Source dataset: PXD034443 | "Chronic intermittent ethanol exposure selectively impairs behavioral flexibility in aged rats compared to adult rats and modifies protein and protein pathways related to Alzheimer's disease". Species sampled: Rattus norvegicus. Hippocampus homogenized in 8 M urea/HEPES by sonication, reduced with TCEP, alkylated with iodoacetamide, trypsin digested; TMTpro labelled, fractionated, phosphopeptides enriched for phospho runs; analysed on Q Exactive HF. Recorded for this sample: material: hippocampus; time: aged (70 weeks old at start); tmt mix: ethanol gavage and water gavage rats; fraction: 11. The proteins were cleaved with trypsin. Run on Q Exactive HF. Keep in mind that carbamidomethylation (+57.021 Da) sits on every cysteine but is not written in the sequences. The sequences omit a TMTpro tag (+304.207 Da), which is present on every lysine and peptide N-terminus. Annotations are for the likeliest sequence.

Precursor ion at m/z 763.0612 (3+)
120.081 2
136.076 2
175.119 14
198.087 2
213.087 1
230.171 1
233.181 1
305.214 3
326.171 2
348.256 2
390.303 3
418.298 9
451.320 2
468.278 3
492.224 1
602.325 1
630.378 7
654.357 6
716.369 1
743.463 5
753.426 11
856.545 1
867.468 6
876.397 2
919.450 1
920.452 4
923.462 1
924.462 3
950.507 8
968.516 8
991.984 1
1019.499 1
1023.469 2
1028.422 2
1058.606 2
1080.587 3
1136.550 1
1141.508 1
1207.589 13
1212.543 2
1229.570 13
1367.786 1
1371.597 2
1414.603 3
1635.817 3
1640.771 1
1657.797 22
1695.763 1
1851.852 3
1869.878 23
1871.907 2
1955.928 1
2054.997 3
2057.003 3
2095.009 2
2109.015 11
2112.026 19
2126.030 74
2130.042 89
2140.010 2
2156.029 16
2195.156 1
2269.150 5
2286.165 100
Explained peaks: 175.12 y1 +R, 602.33 y5, 716.37 y6 +N, 876.40 y7 +C, 1023.47 y8 +F, 1136.55 y9 +L, 1207.59 y10 +A, 1657.80 y14, 1869.88 y16 +PD, 418.30 b1 +L, 630.38 b3 +PD, 743.46 b4 +L, 856.55 b5 +I, 1080.59 b7 +SD[+21.9819], 1414.60 y12-NH3, 1640.77 y14-NH3, 1851.85 y16-H2O, 390.30 a1, 326.17 internal-PDL, 492.22 internal-ALFC, 120.08 F immonium, 305.21 whole tag
Proposed sequence: LPDLISDALFCNGQIER, carrying a sodium ion in place of a proton (+21.982 Da) at an undetermined site (prob. 90%)
Neutral mass: 2286.162 Da